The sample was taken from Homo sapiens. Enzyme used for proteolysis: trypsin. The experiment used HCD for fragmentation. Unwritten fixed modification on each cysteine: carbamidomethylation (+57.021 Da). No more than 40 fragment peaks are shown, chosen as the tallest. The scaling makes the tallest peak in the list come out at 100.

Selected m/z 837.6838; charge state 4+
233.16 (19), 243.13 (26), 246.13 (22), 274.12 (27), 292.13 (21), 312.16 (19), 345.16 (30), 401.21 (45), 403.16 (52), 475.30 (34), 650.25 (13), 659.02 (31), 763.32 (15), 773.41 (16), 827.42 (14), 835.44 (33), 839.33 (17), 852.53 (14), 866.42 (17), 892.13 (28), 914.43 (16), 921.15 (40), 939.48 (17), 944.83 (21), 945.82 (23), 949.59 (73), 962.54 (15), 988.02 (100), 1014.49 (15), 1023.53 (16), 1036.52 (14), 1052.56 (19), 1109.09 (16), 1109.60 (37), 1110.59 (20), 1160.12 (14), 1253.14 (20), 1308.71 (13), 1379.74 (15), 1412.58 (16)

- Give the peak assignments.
  988.02: y17++
949.59: y8
403.16: b3
401.21: y3
921.15: y24+++
1109.60: y9
475.30: y8++
835.44: y21+++
659.02: y17+++
345.16: int. CLA
892.13: y23+++
274.12: int. CL
243.13: b2
246.13: int. CL-CO
944.83: y25+++
939.48: y16++
1109.09: y19++
773.41: y20+++
1379.74: y12
852.53: y7
1308.71: y11

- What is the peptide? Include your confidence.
  LECLASGIWTNKPPQCLAAQCPPLKIPER, probability 99%

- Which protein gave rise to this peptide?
  P-selectin (SELP, P16109), residues 242 to 270.

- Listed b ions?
  b2 and b3.

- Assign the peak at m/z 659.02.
  m/z: 659.02 | Ion: y17+++ | Description: the last 17 residues (PPQCLAAQCPPLKIPER), charge 3+

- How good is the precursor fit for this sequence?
  From the calculated m/z, 837.6820, an error of +2.2 ppm follows.